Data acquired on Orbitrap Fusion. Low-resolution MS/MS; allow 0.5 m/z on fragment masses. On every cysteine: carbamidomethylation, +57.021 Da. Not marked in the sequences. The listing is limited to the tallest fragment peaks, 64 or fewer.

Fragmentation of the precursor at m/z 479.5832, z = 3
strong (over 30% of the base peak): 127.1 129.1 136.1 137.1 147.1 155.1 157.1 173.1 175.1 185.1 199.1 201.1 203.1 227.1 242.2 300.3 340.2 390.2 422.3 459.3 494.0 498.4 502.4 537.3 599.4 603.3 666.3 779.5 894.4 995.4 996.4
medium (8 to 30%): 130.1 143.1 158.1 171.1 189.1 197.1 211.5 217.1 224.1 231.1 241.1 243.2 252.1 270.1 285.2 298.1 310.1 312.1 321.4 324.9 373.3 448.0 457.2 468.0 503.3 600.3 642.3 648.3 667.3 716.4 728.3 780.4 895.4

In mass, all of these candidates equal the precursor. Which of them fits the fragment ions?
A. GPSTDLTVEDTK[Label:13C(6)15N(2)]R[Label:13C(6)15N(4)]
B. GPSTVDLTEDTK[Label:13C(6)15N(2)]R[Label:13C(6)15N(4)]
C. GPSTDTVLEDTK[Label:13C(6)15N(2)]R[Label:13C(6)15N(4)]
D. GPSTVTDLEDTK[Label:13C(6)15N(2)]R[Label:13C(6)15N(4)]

Option D.

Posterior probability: 0.99
Labelled peaks: {"127.1": "a2", "137.1": "b2-H2O", "155.1": "b2", "185.1": "y1", "224.1": "b3-H2O", "242.2": "b3", "390.2": "y6++", "422.3": "y3", "448.0": "y7++", "498.4": "y8++", "537.3": "y4", "642.3": "y11++", "648.3": "y5-H2O", "666.3": "y5", "667.3": "y5 isotope", "779.5": "y6", "780.4": "y6 isotope", "894.4": "y7", "895.4": "y7 isotope", "995.4": "y8", "996.4": "y8 isotope"}